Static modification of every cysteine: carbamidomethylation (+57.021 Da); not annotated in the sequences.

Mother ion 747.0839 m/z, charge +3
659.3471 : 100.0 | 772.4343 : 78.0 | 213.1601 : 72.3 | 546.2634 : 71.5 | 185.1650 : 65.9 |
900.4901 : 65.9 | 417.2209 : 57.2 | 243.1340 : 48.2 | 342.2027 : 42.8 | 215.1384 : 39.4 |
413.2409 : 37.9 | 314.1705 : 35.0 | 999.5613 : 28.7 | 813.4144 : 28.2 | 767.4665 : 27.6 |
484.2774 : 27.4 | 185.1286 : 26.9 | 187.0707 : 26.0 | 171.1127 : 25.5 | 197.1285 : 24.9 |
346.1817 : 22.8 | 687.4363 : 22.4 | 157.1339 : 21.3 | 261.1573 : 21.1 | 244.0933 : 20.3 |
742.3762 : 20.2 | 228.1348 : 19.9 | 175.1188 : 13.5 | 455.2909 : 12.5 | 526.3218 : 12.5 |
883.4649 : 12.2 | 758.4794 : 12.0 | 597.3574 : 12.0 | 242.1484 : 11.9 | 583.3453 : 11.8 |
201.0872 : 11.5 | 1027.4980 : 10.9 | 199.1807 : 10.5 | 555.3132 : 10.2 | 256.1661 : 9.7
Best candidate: VLEAIAVALSDSAVQIIEANGR
Confidence in the match: very strong, 99%
Other possibilities: none in contention
Mods: none
Monoisotopic mass: 2238.2220 Da
Bonds covered: 14 of 21
Precursor neutral mass: 2238.230 Da
Stretches of unproven order: V1-L2, V7-A8, L9-A13, N20-G21
Marked peaks:
659.3471 : 100.0 <y6> | 772.4343 : 78.0 <y7> | 213.1601 : 72.3 <b2> | 546.2634 : 71.5 <y5> | 185.1650 : 65.9 <a2> |
900.4901 : 65.9 <y8> | 417.2209 : 57.2 <y4> | 243.1340 : 48.2 <int LE> | 342.2027 : 42.8 <b3> | 215.1384 : 39.4 <int LE-CO> |
413.2409 : 37.9 <b4> | 314.1705 : 35.0 <int LEA> | 999.5613 : 28.7 <y9> | 813.4144 : 28.2 <?> | 767.4665 : 27.6 <b8> |
484.2774 : 27.4 <int QIIE> | 185.1286 : 26.9 <int AI> | 187.0707 : 26.0 <?> | 171.1127 : 25.5 <int AV> | 197.1285 : 24.9 <?> |
346.1817 : 22.8 <y3> | 687.4363 : 22.4 <?> | 157.1339 : 21.3 <int AI-CO> | 261.1573 : 21.1 <?> | 244.0933 : 20.3 <?> |
742.3762 : 20.2 <?> | 228.1348 : 19.9 <int VQ> | 175.1188 : 13.5 <y1> | 455.2909 : 12.5 <?> | 526.3218 : 12.5 <b5> |
883.4649 : 12.2 <y8-NH3> | 758.4794 : 12.0 <?> | 597.3574 : 12.0 <b6> | 242.1484 : 11.9 <int QI> | 583.3453 : 11.8 <?> |
201.0872 : 11.5 <int EA> | 1027.4980 : 10.9 <?> | 199.1807 : 10.5 <?> | 555.3132 : 10.2 <?> | 256.1661 : 9.7 <int AIA>

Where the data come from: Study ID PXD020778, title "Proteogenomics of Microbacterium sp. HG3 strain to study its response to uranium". Source species: Microbacterium sp. Conditions of this sample: strain: HG3. Proteins were cut into peptides with trypsin. Run on Q Exactive HF.